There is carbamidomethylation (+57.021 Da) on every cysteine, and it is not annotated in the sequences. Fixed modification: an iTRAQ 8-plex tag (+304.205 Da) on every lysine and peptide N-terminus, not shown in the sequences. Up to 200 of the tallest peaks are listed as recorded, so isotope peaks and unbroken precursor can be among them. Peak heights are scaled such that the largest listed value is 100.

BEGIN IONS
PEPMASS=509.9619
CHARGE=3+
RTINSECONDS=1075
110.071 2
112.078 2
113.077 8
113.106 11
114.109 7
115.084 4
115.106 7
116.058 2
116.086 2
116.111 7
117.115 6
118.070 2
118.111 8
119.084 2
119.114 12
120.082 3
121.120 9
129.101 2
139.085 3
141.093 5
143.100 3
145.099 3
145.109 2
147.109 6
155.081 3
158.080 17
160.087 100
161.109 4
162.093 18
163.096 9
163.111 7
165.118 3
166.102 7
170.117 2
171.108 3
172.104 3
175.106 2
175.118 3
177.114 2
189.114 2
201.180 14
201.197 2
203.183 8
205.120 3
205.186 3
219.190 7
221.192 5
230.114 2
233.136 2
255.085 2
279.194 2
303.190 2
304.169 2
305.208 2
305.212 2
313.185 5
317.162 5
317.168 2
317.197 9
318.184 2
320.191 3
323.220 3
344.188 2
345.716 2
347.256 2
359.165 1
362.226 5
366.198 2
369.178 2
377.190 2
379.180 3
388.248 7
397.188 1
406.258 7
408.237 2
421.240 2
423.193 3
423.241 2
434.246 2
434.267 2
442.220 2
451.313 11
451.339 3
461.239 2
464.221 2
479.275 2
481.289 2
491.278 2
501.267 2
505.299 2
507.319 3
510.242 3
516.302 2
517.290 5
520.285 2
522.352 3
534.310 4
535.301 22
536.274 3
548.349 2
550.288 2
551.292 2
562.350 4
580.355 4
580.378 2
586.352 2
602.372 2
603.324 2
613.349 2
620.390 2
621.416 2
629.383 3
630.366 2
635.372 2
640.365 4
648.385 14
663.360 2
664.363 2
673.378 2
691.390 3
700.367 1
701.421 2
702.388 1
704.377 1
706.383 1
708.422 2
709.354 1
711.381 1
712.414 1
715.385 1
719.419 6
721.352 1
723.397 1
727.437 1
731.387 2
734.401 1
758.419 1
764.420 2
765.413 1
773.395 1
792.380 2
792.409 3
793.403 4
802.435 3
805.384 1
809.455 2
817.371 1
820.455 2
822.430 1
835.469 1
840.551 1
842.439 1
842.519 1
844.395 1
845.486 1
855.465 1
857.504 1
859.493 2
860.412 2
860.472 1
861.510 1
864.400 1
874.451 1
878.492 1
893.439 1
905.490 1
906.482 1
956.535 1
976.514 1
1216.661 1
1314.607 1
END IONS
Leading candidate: TELATQEK (secure, 99%)
Elemental formula: C52[13C]14H114N16[15N]2O22
Monoisotopic mass: 1526.8765 Da
Precursor mass error: -8.3 ppm
Matched intensity: 25%
Bond coverage: 7 of 7
Protein match: Plectin (Plec, Q9QXS1)
Location: 2565-2572
Precursor neutral mass: 1526.864 Da
Residues the ladder does not order: none
Fragment ions: reporter (113.106) | reporter (114.109) | reporter (115.106) | reporter (116.111) | reporter (117.115) | reporter (118.111) | reporter (119.114) | reporter (121.120) | whole tag (305.212) | b1 (406.258) | y1 (451.313) | b2-H2O (517.290) | b2 (535.301) | y2-H2O (562.350) | y2 (580.355) | a3 (620.390) | b3-H2O (630.366) | b3 (648.385) | y3-NH3 (691.390) | b4-H2O (701.421) | y3 (708.422) | b4 (719.419) | y4 (809.455) | b5 (820.455)

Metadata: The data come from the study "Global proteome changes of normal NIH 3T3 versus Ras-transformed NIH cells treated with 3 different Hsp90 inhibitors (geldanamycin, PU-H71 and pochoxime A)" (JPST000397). This one is from Mus musculus. Conditions of this sample: material: cultured fibroblast cells; time: 24 h treatment; medium: DMEM with 10% fetal bovine serum; mixed in run: normal NIH-3T3 and Ras-transformed NIH-3T3 cells treated with vehicle (DMSO), geldanamycin, PU-H71 or pochoxime A. The digestion used trypsin. Instrument: TripleTOF 5600.